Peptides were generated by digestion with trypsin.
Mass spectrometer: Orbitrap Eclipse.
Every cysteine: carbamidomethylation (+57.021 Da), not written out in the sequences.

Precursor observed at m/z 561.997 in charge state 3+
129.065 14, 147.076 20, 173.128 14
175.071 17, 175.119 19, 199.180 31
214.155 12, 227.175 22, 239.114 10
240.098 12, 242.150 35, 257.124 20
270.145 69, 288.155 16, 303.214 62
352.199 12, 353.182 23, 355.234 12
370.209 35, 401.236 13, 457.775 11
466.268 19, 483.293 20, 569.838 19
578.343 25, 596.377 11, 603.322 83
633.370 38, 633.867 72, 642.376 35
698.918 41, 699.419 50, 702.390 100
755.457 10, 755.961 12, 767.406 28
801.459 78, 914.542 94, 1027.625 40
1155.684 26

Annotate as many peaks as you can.
175.119  y1
303.214  y2
603.322  y5
702.390  y6
801.459  y7
914.542  y8
457.775  y8++
1027.625  y9
1155.684  y10
578.343  y10++
642.376  y11++
698.918  y12++
755.457  y13++
175.071  b2
288.155  b3
401.236  b4
569.838  y10-NH3++
633.370  y11-H2O++
633.867  y11-NH3++
270.145  b3-H2O
147.076  a2
199.180  II-CO internal
214.155  IQ-CO internal
227.175  II internal
242.150  IQ internal
257.124  QQ internal
355.234  IIQ internal
370.209  IQQ internal
483.293  IIQQ internal
699.419  y12++ iso1
755.961  y13++ iso1

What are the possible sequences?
{"SSIIQQILVVGQDKR": "near certain, 99%"}